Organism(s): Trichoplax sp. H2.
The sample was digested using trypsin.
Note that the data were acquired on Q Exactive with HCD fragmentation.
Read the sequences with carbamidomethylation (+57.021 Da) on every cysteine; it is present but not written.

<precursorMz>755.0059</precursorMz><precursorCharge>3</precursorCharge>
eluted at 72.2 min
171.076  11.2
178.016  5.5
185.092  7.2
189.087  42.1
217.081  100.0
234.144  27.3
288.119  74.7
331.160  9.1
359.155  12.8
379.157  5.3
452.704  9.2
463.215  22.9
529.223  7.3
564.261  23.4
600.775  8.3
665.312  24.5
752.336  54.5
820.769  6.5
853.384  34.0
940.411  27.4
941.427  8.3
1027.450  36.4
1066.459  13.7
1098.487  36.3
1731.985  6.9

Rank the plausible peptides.
SEAASTTTTTDVASSTSTTGGDSK, probability 99%

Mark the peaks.
189.09 is a2, 217.08 is b2, 234.14 is y2, 288.12 is b3, 331.16 is y3-H2O, 359.16 is b4, 463.22 is y5, 529.22 is b6-H2O, 564.26 is y6, 665.31 is y7, 752.34 is y8, 853.38 is y9, 940.41 is y10, 1027.45 is y11, 1066.46 is b11, 1098.49 is y12

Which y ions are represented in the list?
y2, y5, y6, y7, y8, y9, y10, y11 and y12.

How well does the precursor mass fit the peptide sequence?
The mass error is -1.1 ppm, as the calculated m/z is 755.0067.